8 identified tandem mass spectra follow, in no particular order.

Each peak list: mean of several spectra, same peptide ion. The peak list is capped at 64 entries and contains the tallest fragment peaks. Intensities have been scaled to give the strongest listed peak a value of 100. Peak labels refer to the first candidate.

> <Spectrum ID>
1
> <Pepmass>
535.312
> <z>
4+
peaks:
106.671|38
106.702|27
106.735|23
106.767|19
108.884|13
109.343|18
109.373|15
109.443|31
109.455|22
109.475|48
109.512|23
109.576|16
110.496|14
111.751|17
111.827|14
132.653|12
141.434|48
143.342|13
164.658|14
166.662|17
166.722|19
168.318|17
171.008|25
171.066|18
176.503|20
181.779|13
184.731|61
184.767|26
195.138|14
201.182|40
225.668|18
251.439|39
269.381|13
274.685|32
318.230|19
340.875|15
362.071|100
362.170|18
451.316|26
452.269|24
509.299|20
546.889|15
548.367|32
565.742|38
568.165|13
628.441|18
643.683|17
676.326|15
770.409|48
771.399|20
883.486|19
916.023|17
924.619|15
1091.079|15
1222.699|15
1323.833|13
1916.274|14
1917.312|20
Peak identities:
ion	m/z
b4	770.409
y2++	274.685
y2	548.367
y1	451.316
b1	452.269
b4 isotope	771.399
b2	509.299
b5	883.486
Suggested sequence: [iTRAQ8plex]-FGFNLLVGGFFSPK[iTRAQ8plex]
Estimated probability: 90%

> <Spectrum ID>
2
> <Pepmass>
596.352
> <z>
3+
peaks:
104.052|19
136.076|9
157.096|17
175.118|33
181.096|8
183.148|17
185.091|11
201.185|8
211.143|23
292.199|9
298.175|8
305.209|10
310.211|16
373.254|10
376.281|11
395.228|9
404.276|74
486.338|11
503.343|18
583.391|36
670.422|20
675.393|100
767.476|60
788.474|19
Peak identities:
ion	m/z
b4	675.393
b1	404.276
y7	767.476
y5	583.391
y1	175.118
int(PL)	211.143
y6	670.422
imm M	104.052
b5	788.474
b2	503.343
int(PL-CO)	183.148
int(VG)	157.096
int(PLV)	310.211
int(PS)	185.091
y4	486.338
a1	376.281
y3	373.254
tag ion	305.209
int(PSPL)	395.228
y5++	292.199
int(SPL)	298.175
Suggested sequence: [iTRAQ8plex]-VVGDLMTPSPLVVR
Estimated probability: 99%

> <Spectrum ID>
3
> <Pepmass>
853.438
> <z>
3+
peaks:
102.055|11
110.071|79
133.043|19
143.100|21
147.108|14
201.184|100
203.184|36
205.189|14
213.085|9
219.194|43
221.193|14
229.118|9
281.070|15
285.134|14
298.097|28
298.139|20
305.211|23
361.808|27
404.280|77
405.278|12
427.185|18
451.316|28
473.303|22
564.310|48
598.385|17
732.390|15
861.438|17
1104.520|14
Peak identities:
ion	m/z
imm H	110.071
b1	404.280
b2	564.310
y1	451.316
tag ion	305.211
int(PAE)	298.139
imm C(cam)	133.043
int(PAEE)	427.185
y2	598.385
b5	861.438
b7	1104.520
b1 isotope	405.278
imm E	102.055
Suggested sequence: [iTRAQ8plex]-VC[Carbamidomethyl]PAEENVEAIC[Carbamidomethyl]HFFK[iTRAQ8plex]
Estimated probability: 90%

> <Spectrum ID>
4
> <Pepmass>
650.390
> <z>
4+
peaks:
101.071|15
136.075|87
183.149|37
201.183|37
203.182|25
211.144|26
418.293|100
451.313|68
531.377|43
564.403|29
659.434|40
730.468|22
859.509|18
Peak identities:
ion	m/z
b1	418.293
imm Y	136.075
y1	451.313
b2	531.377
b3	659.434
int(PL-CO)	183.149
y2	564.403
int(PL)	211.144
b4	730.468
b5	859.509
imm Q	101.071
Suggested sequence: [iTRAQ8plex]-ILQAEEAAYGLTFPLLLK[iTRAQ8plex]
Estimated probability: 90%

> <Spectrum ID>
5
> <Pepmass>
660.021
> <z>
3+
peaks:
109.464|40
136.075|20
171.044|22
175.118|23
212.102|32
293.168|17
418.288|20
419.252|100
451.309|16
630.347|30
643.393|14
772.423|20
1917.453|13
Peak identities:
ion	m/z
b1	419.252
int(PN)	212.102
b3	630.347
y1	175.118
y7	772.423
y6	643.393
Suggested sequence: [iTRAQ8plex]-NPNFLGC[Carbamidomethyl]VENALGIR
Estimated probability: 90%

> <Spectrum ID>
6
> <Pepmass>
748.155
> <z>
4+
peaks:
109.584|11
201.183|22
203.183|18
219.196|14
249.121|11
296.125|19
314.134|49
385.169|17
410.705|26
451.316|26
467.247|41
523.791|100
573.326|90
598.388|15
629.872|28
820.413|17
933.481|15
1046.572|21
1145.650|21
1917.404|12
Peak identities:
ion	m/z
b6++	523.791
b7++	573.326
int(PTD)	314.134
b5++	467.247
b8++	629.872
b4++	410.705
y1	451.316
b6	1046.572
b7	1145.650
int(PTD-H2O)	296.125
b4	820.413
int(PTDA)	385.169
y2	598.388
b5	933.481
Suggested sequence: [iTRAQ8plex]-RDEDLLVLPTDAAIFEDSSFK[iTRAQ8plex]
Estimated probability: 90%

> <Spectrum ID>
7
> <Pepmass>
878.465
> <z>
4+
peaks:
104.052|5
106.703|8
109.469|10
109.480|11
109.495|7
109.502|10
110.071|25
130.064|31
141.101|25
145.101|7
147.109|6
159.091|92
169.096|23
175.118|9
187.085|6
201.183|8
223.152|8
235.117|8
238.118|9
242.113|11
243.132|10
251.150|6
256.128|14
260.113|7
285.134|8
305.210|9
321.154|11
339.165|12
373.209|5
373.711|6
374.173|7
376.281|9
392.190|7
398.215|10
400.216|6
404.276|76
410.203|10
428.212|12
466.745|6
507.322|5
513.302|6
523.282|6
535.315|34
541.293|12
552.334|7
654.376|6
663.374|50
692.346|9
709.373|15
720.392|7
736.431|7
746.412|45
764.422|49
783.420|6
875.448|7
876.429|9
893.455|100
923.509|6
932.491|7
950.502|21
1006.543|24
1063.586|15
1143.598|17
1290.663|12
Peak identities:
ion	m/z
y8	893.455
imm W	159.091
b1	404.276
b3	663.374
b4	764.422
b4-H2O	746.412
b2	535.315
imm H	110.071
int(PA-CO)	141.101
y9	1006.543
int(PA)	169.096
b5	950.502
y10	1143.598
b6	1063.586
y6	709.373
int(PAS)	256.128
int(PASTAL)	541.293
y11	1290.663
int(PASTA)	428.212
int(IFH)	398.215
int(LE)	243.132
a1	376.281
y1	175.118
y8-NH3	876.429
int(PAS-H2O)	238.118
y6-NH3	692.346
tag ion	305.210
int(PH)	235.117
int(FH)	285.134
int(HL-CO)	223.152
y8-H2O	875.448
int(LEM)	374.173
b5-H2O	932.491
a4	736.431
int(HL)	251.150
imm M	104.052
int(STAL)	373.209
a2	507.322
Suggested sequence: [iTRAQ8plex]-VMQTWLPASTALLEMMIFHLPSPHTAQR
Estimated probability: 90%

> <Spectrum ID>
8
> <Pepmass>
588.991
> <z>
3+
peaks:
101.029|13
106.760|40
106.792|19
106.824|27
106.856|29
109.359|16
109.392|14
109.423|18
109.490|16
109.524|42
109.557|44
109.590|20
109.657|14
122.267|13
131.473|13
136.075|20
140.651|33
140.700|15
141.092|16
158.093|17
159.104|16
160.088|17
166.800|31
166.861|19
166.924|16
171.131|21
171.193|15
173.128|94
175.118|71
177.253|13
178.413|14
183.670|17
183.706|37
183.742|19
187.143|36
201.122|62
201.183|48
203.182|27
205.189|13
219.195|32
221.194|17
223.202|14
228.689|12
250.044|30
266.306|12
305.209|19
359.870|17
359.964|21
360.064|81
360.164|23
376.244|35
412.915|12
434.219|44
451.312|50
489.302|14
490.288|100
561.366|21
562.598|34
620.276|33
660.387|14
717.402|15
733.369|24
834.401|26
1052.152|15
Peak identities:
ion	m/z
b2	490.288
y1	175.118
y3	434.219
b1	376.244
y5	620.276
y7	834.401
y6	733.369
a3	561.366
tag ion	305.209
y1-NH3	158.093
b5	717.402
b4	660.387
Suggested sequence: [iTRAQ8plex]-ANVAGTLTLADVC[Carbamidomethyl]R
Estimated probability: 99%

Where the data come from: organism=Arabidopsis thaliana. How were the ions fragmented? By HCD.